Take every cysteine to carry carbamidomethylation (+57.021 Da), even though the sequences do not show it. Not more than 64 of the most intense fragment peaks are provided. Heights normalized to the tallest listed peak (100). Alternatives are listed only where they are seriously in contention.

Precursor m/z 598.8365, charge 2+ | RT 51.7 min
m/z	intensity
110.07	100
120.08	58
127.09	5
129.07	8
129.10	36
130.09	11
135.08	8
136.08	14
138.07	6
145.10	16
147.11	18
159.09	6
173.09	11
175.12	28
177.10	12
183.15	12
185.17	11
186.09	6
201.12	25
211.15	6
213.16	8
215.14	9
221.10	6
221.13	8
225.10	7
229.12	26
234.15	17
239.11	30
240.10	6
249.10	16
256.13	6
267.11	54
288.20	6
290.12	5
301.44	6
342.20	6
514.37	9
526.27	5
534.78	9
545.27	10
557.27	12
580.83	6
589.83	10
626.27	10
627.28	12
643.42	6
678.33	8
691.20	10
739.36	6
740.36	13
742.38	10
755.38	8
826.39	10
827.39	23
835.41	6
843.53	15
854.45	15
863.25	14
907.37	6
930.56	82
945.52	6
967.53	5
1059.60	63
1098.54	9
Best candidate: HESSLEILLR
Probability correct: 99%
Mods: none; Chemical formula: C52H89N15O17; Calculated monoisotopic mass: 1195.6561 Da; Bond coverage: 7 of 9; Organism: Danio rerio; Order not fixed by the main ion series: S4-L5
Assigned peaks: 110.07 immonium H, 175.12 y1, 201.12 int(SL), 239.11 a2, 249.10 b2-H2O, 267.11 b2, 288.20 y2, 514.37 y4, 589.83 p-H2O++, 643.42 y5, 843.53 y7, 930.56 y8, 1059.60 y9

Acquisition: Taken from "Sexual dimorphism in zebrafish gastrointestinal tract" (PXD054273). In terms of species, the sample is from Danio rerio. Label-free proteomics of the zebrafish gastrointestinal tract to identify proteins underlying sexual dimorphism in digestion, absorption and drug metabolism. Experimental condition: material: gastrointestinal tract. Protein digestion was performed with trypsin. Instrument: Q Exactive HF, HCD.